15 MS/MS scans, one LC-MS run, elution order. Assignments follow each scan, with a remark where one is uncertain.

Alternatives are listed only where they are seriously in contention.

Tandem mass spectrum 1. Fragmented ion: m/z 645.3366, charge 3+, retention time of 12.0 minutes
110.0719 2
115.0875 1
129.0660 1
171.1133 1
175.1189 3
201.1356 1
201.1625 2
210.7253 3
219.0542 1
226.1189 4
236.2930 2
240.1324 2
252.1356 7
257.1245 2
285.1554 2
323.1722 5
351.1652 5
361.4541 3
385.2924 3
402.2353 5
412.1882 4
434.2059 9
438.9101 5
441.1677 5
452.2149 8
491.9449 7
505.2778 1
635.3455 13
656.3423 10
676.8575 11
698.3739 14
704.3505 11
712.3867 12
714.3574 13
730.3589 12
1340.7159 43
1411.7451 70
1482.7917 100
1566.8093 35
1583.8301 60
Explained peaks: 175.12 (y1), 635.35 (y12^2), 1340.72 (y13), 1411.75 (y14), 1482.79 (y15), 1583.83 (y16), 351.17 (b4), 452.21 (b5), 1566.81 (y16-NH3), 434.21 (b5-H2O), 252.14 (a3), 323.17 (a4), 240.13 (int(PAA))
Likeliest peptide: [-17.0265]-QPAATAAATTQGSRPGRPGR [strong, 90%]
Modified residues: cyclisation to pyroglutamate on the N-terminus
Taxon: Chlamydomonas reinhardtii
Measured neutral mass: 1932.988 Da

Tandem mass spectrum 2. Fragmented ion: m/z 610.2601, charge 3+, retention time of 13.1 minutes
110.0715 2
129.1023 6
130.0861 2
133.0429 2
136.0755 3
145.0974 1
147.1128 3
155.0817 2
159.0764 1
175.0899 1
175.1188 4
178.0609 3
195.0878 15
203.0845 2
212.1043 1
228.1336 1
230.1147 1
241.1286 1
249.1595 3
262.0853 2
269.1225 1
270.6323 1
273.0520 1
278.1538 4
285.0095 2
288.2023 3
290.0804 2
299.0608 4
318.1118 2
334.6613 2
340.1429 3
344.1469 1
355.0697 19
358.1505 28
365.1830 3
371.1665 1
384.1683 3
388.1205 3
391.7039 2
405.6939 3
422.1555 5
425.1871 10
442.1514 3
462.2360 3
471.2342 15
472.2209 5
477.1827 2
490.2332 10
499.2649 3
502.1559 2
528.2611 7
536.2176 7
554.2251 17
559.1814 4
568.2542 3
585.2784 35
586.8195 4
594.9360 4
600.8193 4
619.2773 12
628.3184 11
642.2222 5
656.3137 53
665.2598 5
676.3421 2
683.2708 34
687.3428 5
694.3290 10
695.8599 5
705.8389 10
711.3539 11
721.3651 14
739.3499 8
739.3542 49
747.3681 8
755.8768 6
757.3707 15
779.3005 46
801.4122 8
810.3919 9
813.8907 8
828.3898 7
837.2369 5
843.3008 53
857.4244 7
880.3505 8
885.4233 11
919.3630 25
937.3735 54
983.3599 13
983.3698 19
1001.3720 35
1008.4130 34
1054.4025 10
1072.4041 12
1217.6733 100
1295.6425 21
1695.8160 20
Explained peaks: 147.11 (y1), 278.15 (y2), 425.19 (y3), 554.23 (y4), 683.27 (y5), 843.30 (y6), 422.16 (y6^2), 1001.37 (y8), 1072.40 (y9), 195.09 (b2), 358.15 (b3), 471.23 (b4), 585.28 (b5), 656.31 (b6), 757.37 (b7), 828.39 (b8), 885.42 (b9), 129.10 (y1-H2O), 130.09 (y1-NH3), 490.23 (y4-CH4SO), 536.22 (y4-H2O), 619.28 (y5-CH4SO), 665.26 (y5-H2O), 779.30 (y6-CH4SO), 880.35 (y7-CH4SO), 937.37 (y8-CH4SO), 983.36 (y8-H2O), 1008.41 (y9-CH4SO), 1054.40 (y9-H2O), 340.14 (b3-H2O), 568.25 (b5-NH3), 739.35 (b7-H2O), 810.39 (b8-H2O), 405.69 (b8-H2O^2), 628.32 (a6), 857.42 (a9), 159.08 (int(GT)), 212.10 (int(TAG-H2O)), 228.13 (int(LN)), 230.11 (int(TAG)), 262.09 (int(TC[+57.0215])), 290.08 (int(C[+57.0215]E)), 462.24 (int(YLNA)), 110.07 (imm. H), 133.04 (imm. C(cam)), 136.08 (imm. Y)
Likeliest peptide: GHYLNATAGTC[+57.0215]EEM[+15.9949]MK [strong, 90%]; or GHYLNATAGTC[+57.0215]EEMM[+15.9949]K [very weak, 5%]
Modified residues: carbamidomethylation on C11 and oxidation on M14
Taxon: Chlamydomonas reinhardtii
Measured neutral mass: 1827.758 Da

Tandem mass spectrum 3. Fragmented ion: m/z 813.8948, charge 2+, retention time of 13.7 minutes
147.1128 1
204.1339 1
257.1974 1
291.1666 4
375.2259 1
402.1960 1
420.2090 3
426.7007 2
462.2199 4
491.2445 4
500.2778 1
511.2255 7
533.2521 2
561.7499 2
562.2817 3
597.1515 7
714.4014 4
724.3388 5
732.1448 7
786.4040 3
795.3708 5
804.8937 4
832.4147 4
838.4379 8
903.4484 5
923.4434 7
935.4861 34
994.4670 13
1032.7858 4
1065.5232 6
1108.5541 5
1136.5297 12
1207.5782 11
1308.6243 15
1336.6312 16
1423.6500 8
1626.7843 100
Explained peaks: 147.11 (y1), 204.13 (y2), 291.17 (y3), 420.21 (y4), 491.24 (y5), 562.28 (y6), 832.41 (y10), 903.45 (y11), 511.23 (b4), 724.34 (b7), 795.37 (b8), 426.70 (b9^2), 462.22 (b10^2), 994.47 (b11), 533.25 (b12^2), 1136.53 (b13), 1207.58 (b14), 1336.63 (b15), 1423.65 (b16), 402.20 (y4-H2O), 1108.55 (a13), 1308.62 (a15), 804.89 (parent-H2O^2), 1626.78 (parent)
Likeliest peptide: [-17.0265]-QRQDAAAAGAAAAAESGK [very strong, 99%]
Modified residues: cyclisation to pyroglutamate on the N-terminus
Taxon: Chlamydomonas reinhardtii
Measured neutral mass: 1625.775 Da

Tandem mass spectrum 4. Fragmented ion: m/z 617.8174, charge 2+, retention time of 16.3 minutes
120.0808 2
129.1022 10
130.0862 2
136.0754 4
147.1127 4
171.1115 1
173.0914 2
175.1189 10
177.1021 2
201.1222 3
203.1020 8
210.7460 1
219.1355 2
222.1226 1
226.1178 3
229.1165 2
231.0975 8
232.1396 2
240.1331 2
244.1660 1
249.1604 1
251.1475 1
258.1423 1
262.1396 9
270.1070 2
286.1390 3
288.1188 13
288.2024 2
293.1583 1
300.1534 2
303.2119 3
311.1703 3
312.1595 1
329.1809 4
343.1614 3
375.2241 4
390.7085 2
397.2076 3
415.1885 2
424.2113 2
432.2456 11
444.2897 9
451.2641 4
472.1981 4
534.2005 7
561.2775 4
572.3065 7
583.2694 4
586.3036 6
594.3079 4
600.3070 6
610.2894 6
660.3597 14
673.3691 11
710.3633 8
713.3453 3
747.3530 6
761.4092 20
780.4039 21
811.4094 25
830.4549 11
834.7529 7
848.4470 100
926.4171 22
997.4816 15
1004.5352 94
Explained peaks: 175.12 (y1), 232.14 (y2), 444.29 (y4), 660.36 (y6), 761.41 (y7), 848.45 (y8), 1004.54 (y10), 231.10 (b2), 288.12 (b3), 270.11 (b3-H2O), 203.10 (a2), 201.12 (int(DI-CO)), 229.12 (int(DI)), 286.14 (int(EGV))
Likeliest peptide: TEGVSTTDIVGR [very strong, 99%]
Modified residues: none
Taxon: Chlamydomonas reinhardtii
Measured neutral mass: 1233.620 Da

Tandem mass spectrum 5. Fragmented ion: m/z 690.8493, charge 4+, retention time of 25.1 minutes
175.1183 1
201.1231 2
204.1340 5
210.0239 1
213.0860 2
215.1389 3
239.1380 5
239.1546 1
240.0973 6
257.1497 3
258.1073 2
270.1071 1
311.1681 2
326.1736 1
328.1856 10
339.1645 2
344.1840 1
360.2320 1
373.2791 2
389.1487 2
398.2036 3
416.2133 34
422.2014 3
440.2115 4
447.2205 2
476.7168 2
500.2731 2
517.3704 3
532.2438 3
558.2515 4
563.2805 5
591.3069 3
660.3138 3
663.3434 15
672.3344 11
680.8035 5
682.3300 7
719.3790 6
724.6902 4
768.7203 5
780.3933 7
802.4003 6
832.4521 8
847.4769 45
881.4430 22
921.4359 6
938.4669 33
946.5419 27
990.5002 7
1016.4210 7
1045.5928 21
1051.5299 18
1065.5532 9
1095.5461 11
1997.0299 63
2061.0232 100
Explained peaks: 204.13 (y2), 847.48 (y8), 946.54 (y9), 2061.02 (y18), 1095.55 (y19^2), 258.11 (b2), 1997.03 (y18-CH4SO), 240.10 (b2-H2O), 339.16 (b3-H2O), 440.21 (b4-H2O), 682.33 (b6-H2O)
Likeliest peptide: EQVTLEPYERDHAM[+15.9949]VVGVYRPAGK [strong, 90%]
Modified residues: oxidation on M14
Taxon: Chlamydomonas reinhardtii
Measured neutral mass: 2759.368 Da

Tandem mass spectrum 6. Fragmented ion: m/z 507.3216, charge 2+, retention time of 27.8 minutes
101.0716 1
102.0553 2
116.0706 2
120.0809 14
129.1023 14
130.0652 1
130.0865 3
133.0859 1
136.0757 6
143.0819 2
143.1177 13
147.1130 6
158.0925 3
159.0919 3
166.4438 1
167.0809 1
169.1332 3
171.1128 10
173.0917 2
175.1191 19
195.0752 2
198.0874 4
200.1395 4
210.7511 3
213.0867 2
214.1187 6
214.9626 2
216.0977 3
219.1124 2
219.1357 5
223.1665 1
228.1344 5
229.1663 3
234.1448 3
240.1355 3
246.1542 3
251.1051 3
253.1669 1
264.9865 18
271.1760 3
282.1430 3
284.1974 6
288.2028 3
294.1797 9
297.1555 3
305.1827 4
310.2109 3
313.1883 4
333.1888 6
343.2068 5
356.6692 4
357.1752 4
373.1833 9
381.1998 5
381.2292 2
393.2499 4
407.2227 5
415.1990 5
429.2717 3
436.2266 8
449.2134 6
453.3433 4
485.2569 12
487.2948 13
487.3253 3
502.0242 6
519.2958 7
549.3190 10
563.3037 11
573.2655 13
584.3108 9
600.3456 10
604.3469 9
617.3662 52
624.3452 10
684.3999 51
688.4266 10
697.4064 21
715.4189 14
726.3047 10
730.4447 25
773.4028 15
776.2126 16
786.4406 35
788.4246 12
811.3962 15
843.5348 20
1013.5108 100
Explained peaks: 147.11 (y1), 234.14 (y2), 305.18 (y3), 617.37 (y6), 730.44 (y7), 843.53 (y8), 171.11 (b2), 284.20 (b3), 129.10 (y1-H2O), 130.09 (y1-NH3), 143.12 (a2)
Likeliest peptide: AVLIVNVASK [very strong, 99%]
Modified residues: none
Taxon: Chlamydomonas reinhardtii
Measured neutral mass: 1012.629 Da

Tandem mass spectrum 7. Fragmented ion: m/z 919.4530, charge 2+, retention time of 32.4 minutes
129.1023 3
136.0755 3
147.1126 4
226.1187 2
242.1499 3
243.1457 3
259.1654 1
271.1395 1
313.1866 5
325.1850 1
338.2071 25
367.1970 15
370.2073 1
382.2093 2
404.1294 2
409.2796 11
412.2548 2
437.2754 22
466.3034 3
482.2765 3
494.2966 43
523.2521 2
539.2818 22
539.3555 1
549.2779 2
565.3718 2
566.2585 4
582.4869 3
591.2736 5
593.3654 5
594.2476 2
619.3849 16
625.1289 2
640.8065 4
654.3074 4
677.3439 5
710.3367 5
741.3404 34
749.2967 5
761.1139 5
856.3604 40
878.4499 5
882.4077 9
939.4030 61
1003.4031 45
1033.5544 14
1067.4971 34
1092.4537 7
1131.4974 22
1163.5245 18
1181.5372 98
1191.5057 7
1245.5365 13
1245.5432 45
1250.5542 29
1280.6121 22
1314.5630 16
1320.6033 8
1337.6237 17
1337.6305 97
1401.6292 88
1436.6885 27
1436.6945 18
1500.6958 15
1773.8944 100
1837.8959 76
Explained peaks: 147.11 (y1), 367.20 (y3), 539.28 (y5), 654.31 (y6), 741.34 (y7), 856.36 (y8), 1003.40 (y9), 1131.50 (y10), 1245.54 (y11), 1401.63 (y13), 1500.70 (y14), 338.21 (b3), 437.28 (b4), 494.30 (b5), 593.37 (b6), 129.10 (y1-H2O), 939.40 (y9-CH4SO), 1067.50 (y10-CH4SO), 1181.54 (y11-CH4SO), 1280.61 (y12-CH4SO), 1337.63 (y13-CH4SO), 1436.69 (y14-CH4SO), 409.28 (a4), 466.30 (a5), 565.37 (a6), 1837.90 (parent), 271.14 (int(GVN)), 370.21 (int(VGVN)), 136.08 (imm. Y)
Likeliest peptide: [-17.0265]-QLIVGVNKM[+15.9949]DSDTAGYK [very strong, 99%]
Modified residues: cyclisation to pyroglutamate on the N-terminus and oxidation on M9
Measured neutral mass: 1836.891 Da

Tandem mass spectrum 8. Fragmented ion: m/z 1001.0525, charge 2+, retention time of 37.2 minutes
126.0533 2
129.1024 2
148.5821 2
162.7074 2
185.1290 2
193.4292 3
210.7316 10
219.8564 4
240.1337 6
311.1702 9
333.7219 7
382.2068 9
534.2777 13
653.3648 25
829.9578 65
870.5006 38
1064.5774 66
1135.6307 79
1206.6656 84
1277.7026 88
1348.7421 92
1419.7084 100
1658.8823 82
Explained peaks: 870.50 (y8), 1064.58 (y10), 1135.63 (y11), 1206.67 (y12), 1277.70 (y13), 1348.74 (y14), 1658.88 (y18), 829.96 (y18^2), 185.13 (b2), 653.36 (b8), 240.13 (int(PAA)), 311.17 (int(PAAA)), 382.21 (int(PAAAA))
Likeliest peptide: LAASPAAAAAAAGHGAVVQLQR [strong, 90%]
Modified residues: none
Taxon: Chlamydomonas reinhardtii
Measured neutral mass: 2000.090 Da

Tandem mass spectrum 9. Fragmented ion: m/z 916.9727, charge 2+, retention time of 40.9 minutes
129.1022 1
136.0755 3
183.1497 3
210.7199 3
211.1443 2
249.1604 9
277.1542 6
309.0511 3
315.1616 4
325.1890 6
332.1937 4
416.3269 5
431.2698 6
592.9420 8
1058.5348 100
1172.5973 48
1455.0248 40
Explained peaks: 332.19 (y3), 431.27 (y4), 1058.53 (y10), 1172.60 (y11), 277.15 (b2), 129.10 (y1-H2O), 315.16 (y3-NH3), 249.16 (a2), 183.15 (int(PI-CO)), 211.14 (int(PI)), 325.19 (int(PIN)), 136.08 (imm. Y)
Likeliest peptide: YLSSPINPSDINTVQGK [strong, 90%]
Modified residues: none
Taxon: Chlamydomonas reinhardtii
Measured neutral mass: 1831.931 Da

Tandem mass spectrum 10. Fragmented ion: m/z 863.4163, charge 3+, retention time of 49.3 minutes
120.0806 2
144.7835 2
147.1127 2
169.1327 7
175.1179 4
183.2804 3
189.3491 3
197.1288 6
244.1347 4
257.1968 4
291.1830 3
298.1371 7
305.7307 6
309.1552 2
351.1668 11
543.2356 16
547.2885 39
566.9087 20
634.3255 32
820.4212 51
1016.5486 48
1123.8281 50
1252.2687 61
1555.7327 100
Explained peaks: 147.11 (y1), 351.17 (y3), 547.29 (y5), 634.33 (y6), 820.42 (y8), 1016.55 (y10), 309.16 (y6-NH3^2)
Likeliest peptide: GAPGSTAELLC[+57.0215]NASAGDPVSVSPVM[+15.9949]GK [weak, 60%]
Measured neutral mass: 2587.227 Da

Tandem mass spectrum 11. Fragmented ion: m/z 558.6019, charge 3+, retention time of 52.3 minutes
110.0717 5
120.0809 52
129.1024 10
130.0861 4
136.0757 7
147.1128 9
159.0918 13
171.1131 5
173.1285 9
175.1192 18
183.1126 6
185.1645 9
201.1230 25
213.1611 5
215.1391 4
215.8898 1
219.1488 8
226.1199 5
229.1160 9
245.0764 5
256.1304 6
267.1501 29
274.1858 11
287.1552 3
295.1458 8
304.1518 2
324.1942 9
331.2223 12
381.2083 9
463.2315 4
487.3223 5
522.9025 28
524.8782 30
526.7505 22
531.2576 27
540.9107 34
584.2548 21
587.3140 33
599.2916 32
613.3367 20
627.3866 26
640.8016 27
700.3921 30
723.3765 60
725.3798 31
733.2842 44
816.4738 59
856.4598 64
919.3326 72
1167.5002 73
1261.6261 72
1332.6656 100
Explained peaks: 147.11 (y1), 526.75 (y8^2), 1167.50 (y9), 584.25 (y9^2), 640.80 (y10^2), 295.15 (b2), 129.10 (y1-H2O), 130.09 (y1-NH3), 267.15 (a2), 120.08 (imm. F)
Likeliest peptide: FFVLDEC[+57.0215]DKMLEK [strong, 90%]
Modified residues: carbamidomethylation on C7
Taxon: Chlamydomonas reinhardtii
Measured neutral mass: 1672.784 Da

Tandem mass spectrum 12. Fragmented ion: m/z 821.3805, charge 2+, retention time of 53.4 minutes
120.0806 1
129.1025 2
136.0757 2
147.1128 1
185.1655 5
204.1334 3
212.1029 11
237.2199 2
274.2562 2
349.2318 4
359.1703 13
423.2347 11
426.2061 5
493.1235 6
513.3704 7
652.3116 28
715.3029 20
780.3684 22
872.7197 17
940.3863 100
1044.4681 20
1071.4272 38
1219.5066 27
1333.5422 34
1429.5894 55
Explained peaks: 423.23 (y3), 652.31 (y6), 780.37 (y7), 940.39 (y8), 1071.43 (y9), 1429.59 (y12), 715.30 (y12^2), 1219.51 (b11), 185.17 (a2), 212.10 (int(PN)), 359.17 (int(PNF)), 120.08 (imm. F)
Likeliest peptide: VIPNFMC[+57.0215]QGGDFTR [strong, 90%]
Modified residues: carbamidomethylation on C7
Measured neutral mass: 1640.746 Da

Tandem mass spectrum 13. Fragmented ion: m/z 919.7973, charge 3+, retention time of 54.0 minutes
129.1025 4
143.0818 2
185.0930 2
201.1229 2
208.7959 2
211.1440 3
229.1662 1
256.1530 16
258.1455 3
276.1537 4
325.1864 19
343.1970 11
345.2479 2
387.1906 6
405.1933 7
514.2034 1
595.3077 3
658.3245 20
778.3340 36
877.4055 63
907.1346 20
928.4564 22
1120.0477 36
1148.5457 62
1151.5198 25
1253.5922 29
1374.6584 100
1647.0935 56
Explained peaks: 276.15 (y2), 405.19 (y3), 778.33 (y6), 877.41 (y7), 1148.55 (y10), 1374.66 (y12), 143.08 (b2), 343.20 (b4), 129.10 (y1-H2O), 258.15 (y2-H2O), 387.19 (y3-H2O), 325.19 (b4-H2O), 201.12 (int(LS)), 211.14 (int(PL))
Likeliest peptide: AALSIGNVKPLGDM[+15.9949]PEGTIVC[+57.0215]NVEEK [strong, 90%]
Modified residues: oxidation on M14 and carbamidomethylation on C21
Taxon: Chlamydomonas reinhardtii
Measured neutral mass: 2756.370 Da

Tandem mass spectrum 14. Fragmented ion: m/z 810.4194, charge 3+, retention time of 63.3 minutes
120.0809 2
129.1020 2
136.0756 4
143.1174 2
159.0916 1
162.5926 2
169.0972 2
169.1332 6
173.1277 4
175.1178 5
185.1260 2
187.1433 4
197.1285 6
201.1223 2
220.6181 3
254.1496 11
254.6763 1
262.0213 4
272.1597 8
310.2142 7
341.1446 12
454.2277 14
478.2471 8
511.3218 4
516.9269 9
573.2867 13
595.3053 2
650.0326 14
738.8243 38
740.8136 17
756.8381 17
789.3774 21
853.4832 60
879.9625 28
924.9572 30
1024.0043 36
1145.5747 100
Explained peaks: 175.12 (y1), 1145.57 (y9), 573.29 (y9^2), 789.38 (y14^2), 924.96 (y17^2), 272.16 (b3), 254.15 (b3-H2O), 143.12 (a2), 120.08 (imm. F)
Likeliest peptide: AVTIPVIASSGAGC[+57.0215]PQHFSQVFR [weak, 60%]
Measured neutral mass: 2428.236 Da

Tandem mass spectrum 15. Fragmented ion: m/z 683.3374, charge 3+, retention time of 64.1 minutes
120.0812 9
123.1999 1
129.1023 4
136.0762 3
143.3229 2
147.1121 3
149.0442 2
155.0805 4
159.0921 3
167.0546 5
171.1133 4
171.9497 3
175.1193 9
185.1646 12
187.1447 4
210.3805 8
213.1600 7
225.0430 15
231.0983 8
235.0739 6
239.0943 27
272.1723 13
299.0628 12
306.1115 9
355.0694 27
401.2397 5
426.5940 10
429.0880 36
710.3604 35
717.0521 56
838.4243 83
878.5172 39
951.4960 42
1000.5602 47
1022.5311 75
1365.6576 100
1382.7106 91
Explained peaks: 175.12 (y1), 710.36 (y5), 838.42 (y6), 951.50 (y7), 1022.53 (y8), 235.07 (b2), 306.11 (b3), 120.08 (imm. F)
Likeliest peptide: M[+15.9949]SATFIGNSTAIQEMFKR [strong, 90%]
Modified residues: oxidation on M1
Taxon: Chlamydomonas reinhardtii
Measured neutral mass: 2046.990 Da

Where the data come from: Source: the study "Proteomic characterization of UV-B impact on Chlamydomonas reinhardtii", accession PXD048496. The biological material was derived from Chlamydomonas reinhardtii. Peptides were produced with trypsin as the protease. The mass spectrometer used for acquisition was Q Exactive HF.